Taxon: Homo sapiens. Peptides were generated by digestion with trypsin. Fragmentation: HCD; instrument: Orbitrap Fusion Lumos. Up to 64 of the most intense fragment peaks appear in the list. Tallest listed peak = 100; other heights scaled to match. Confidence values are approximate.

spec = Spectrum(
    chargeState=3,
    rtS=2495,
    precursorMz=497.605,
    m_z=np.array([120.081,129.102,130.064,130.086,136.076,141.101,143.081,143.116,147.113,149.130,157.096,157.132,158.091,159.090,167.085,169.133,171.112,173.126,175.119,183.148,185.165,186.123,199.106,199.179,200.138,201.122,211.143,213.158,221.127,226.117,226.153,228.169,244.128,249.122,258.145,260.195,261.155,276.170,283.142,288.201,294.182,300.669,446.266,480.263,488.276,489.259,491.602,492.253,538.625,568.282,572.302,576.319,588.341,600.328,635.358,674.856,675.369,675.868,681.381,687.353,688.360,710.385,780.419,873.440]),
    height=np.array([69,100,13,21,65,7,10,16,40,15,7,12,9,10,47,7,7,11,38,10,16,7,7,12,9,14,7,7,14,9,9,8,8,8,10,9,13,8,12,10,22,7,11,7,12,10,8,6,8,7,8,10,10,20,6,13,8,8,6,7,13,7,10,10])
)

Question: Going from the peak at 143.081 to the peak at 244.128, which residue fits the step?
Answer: Measured gap 101.047 versus residue mass 101.048: a match to threonine (T).

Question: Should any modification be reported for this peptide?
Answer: The answer is no.

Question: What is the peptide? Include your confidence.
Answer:
#1 AATFVKWSPLENK 99%

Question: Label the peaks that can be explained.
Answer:
- 120.081: Imm-F
- 129.102: y1-H2O
- 130.086: y1-NH3
- 143.081: b2
- 147.113: y1
- 159.090: Imm-W
- 226.117: b3-H2O
- 244.128: b3
- 261.155: y2
- 300.669: y5^2
- 491.602: precursor-H2O^3
- 600.328: y5
- 674.856: y11^2
- 687.353: y6
- 710.385: y12^2
- 873.440: y7

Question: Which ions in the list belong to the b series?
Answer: b2 and b3.

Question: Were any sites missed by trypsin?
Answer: 1, on the C-terminal side of K6.

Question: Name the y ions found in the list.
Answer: y1, y2, y5, y6, y7, y11 and y12.